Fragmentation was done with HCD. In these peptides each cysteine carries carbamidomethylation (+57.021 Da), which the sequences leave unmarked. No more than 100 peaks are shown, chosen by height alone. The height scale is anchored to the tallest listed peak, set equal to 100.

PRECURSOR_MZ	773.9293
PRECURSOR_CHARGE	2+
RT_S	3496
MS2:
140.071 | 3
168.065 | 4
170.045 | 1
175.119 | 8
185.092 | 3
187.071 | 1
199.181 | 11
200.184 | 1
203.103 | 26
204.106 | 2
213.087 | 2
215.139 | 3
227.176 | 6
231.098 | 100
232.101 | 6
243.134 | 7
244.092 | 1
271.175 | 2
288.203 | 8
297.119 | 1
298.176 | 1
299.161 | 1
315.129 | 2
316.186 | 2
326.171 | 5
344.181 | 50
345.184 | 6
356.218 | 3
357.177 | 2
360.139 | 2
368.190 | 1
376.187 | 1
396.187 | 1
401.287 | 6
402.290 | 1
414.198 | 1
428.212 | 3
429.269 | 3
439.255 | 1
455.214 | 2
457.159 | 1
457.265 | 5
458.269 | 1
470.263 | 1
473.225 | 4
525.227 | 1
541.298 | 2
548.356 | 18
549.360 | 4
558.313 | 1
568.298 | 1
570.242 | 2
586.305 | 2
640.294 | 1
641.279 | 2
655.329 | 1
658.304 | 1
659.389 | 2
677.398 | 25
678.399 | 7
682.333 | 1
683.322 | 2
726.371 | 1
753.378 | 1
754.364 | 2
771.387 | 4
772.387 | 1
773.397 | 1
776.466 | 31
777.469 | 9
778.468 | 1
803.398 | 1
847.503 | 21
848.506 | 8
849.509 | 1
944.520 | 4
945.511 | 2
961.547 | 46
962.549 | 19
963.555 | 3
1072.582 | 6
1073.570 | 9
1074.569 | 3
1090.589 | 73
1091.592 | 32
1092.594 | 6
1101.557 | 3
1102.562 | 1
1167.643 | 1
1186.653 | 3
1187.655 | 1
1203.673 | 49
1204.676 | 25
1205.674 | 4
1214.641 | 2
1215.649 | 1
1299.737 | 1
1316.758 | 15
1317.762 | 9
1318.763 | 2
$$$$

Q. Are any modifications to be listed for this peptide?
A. Nope.

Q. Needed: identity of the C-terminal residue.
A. R (arginine).

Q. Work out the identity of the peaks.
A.
175.119 → y1 +R
288.203 → y2 +L
401.287 → y3 +I
548.356 → y4 +F
677.398 → y5 +E
776.466 → y6 +V
847.503 → y7 +A
961.547 → y8 +N
1090.589 → y9 +E
1203.673 → y10 +I
1316.758 → y11 +I
231.098 → b2 +TE
344.181 → b3 +I
457.265 → b4 +I
586.305 → b5 +E
771.387 → b7 +NA
271.175 → y2-NH3
659.389 → y5-H2O
944.520 → y8-NH3
1072.582 → y9-H2O
1073.570 → y9-NH3
1186.653 → y10-NH3
1299.737 → y11-NH3
213.087 → b2-H2O
326.171 → b3-H2O
439.255 → b4-H2O
568.298 → b5-H2O
683.322 → b6-NH3
753.378 → b7-H2O
754.364 → b7-NH3
203.103 → a2
316.186 → a3
429.269 → a4
558.313 → a5
199.181 → internal II-CO
215.139 → internal EI-CO
227.176 → internal II
243.134 → internal EI
244.092 → internal EN
297.119 → internal ENA-H2O
315.129 → internal ENA
356.218 → internal EII
357.177 → internal IEN
376.187 → internal VEF
414.198 → internal ENAV
428.212 → internal IENA
470.263 → internal IIEN
200.184 → internal II-CO+i
204.106 → a2+i
232.101 → b2+i
345.184 → b3+i
402.290 → y3+i
458.269 → b4+i
549.360 → y4+i
678.399 → y5+i
772.387 → b7+i
777.469 → y6+i
778.468 → y6+2i
848.506 → y7+i
849.509 → y7+2i
962.549 → y8+i
963.555 → y8+2i
1074.569 → y9-NH3+i
1091.592 → y9+i
1092.594 → y9+2i
1187.655 → y10-NH3+i
1204.676 → y10+i
1205.674 → y10+2i
1317.762 → y11+i
1318.763 → y11+2i

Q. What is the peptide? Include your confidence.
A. TEIIENAVEFILR
Certainty: 99%
Other possibilities: n/a

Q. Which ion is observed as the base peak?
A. m/z 231.098 is b2: the first 2 residues (TE), charge 1+.